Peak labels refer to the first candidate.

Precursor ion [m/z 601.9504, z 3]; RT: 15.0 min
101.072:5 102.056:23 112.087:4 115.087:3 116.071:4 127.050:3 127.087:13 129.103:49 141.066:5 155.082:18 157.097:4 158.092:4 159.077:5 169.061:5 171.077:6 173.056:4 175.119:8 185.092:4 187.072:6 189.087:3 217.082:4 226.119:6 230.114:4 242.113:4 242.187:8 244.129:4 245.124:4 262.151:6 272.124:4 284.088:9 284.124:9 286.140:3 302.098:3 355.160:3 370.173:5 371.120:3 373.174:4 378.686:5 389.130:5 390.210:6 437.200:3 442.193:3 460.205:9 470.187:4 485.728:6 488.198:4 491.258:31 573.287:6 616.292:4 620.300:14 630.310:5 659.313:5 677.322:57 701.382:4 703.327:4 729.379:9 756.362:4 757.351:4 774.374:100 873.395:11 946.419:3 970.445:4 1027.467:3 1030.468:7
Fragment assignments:
ion	m/z
y7+	774.37
y6+	677.32
int GV-CO	129.10
y4+	491.26
imm E	102.06
int PG	155.08
y5+	620.30
int PG-CO	127.09
b7+	729.38
int PGE	284.12
int EDG-H2O	284.09
int KSED	460.21
y1+	175.12
b2+	242.19
b10+	1030.47
int EG	187.07
y2+	262.15
y3+	390.21
b5+	573.29
b6+	630.31
int SEDG	389.13
y6-H2O+	659.31
imm Q	101.07
int EG-CO	159.08
y7-H2O++	378.69
int EG-H2O	169.06
y7-NH3+	757.35
int DG	173.06
y1-NH3+	158.09
int DGV	272.12
int GV	157.10
int SE	217.08
a7+	701.38
int TQ	230.11
y2-NH3+	245.12
imm R-NH3	112.09
y7-H2O+	756.36
y9+	946.42
int SE-CO	189.09
int EDG	302.10
int GVE	286.14
Call: LKSEDGVEGDPGETQSR
Assignment confidence: very high, 99%
Next best: none
Elemental formula: C72H118N22O32; Monoisotopic mass: 1802.8282 Da; Precursor mass error: +0.6 ppm; Cleavages seen: 12 of 16; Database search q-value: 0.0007; Organism: Equus caballus; Precursor neutral mass: 1802.829 Da

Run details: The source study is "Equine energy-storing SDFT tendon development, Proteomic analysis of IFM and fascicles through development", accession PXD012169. The biological source of the sample is Equus caballus. Enzyme: trypsin. Acquisition instrument: Q Exactive.